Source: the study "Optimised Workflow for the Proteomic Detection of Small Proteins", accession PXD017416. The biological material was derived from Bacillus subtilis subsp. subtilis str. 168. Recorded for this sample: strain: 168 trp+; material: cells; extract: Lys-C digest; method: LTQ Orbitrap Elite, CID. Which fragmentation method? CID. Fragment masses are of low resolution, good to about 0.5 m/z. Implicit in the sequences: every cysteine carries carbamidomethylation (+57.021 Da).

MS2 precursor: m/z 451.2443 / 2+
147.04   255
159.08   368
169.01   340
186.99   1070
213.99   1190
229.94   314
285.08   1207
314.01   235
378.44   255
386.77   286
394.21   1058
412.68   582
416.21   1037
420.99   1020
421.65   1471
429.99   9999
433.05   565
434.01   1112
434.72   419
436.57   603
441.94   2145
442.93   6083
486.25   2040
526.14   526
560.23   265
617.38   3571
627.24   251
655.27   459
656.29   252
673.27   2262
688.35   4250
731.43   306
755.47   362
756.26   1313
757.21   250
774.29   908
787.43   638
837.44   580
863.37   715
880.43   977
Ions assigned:
| m/z | ion |
|---|---|
| 147.04 | y1 +K |
| 486.25 | y4 +PLE |
| 617.38 | y5 +M |
| 688.35 | y6 +A |
| 787.43 | y7 +V |
| 394.21 | y7++ |
| 213.99 | b2 +[Carbamyl]-AV |
| 285.08 | b3 +A |
| 416.21 | b4 +M |
| 755.47 | b7 +PLE |
Sequences that fit:
- [Carbamyl]-AVAMPLEK, strong
PTMs: carbamylation on the N-terminus
Elemental formula: C39H68N10O12S
Theoretical neutral mass: 900.4739 Da
Precursor error: +0.2 ppm
Explained intensity: 30%
Backbone bonds with an ion: 5 of 7
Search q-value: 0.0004
Protein match: NADH dehydrogenase-like protein YjlD (yjlD, P80861)
Location: 59-66
Precursor neutral mass: 900.474 Da
Order not fixed by the main ion series: P5-E7